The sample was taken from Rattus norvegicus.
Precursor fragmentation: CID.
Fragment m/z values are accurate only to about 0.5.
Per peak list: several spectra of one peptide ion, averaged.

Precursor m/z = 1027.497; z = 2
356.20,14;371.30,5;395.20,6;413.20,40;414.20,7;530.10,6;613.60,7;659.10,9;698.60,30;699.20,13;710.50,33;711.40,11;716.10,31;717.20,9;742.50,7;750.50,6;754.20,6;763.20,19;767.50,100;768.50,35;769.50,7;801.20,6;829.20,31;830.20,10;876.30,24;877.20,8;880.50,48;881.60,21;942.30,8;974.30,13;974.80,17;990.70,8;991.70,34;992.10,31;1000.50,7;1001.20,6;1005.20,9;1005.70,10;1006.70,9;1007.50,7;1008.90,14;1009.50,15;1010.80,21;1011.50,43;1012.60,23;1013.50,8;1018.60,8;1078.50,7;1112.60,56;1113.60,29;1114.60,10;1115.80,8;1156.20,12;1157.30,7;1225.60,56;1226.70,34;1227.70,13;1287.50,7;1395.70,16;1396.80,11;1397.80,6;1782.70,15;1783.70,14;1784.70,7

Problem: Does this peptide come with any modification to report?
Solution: Yes, the peptide is modified: cyclised carbamidomethylation on C1 and carbamidomethylation on C2.

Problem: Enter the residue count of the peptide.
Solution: 18 residues in total.

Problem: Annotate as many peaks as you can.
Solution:
m/z 371.30: y3 +VPR
m/z 710.50: y6 +PNK
m/z 767.50: y7 +G
m/z 880.50: y8 +L
m/z 1011.50: y9 +M
m/z 1112.60: y10 +T
m/z 1225.60: y11 +L
m/z 1395.70: y13 +GI
m/z 698.60: y13++
m/z 763.20: y14++ +E
m/z 530.10: b4
m/z 659.10: b5 +E
m/z 716.10: b6 +G
m/z 829.20: b7 +I
m/z 942.30: b8 +L
m/z 1287.50: b11 +TML
m/z 1782.70: b16
m/z 750.50: y7-NH3
m/z 801.20: a7
m/z 1018.60: precursor-H2O++
m/z 711.40: y6 13C
m/z 717.20: b6 13C
m/z 768.50: y7 13C
m/z 830.20: b7 13C
m/z 881.60: y8 13C
m/z 1012.60: y9 13C
m/z 1113.60: y10 13C
m/z 1226.70: y11 13C
m/z 1396.80: y13 13C
m/z 1783.70: b16 13C

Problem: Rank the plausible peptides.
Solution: {"C(+39.99)C(+57.02)PEEGILTMLGPNKVPR": 0.99}

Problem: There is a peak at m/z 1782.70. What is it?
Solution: Identity of m/z 1782.70: b16 - the first 16 residues (CCPEEGILTMLGPNKV), charge 1+.

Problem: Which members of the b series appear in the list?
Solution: b4, b5, b6, b7, b8, b11 and b16.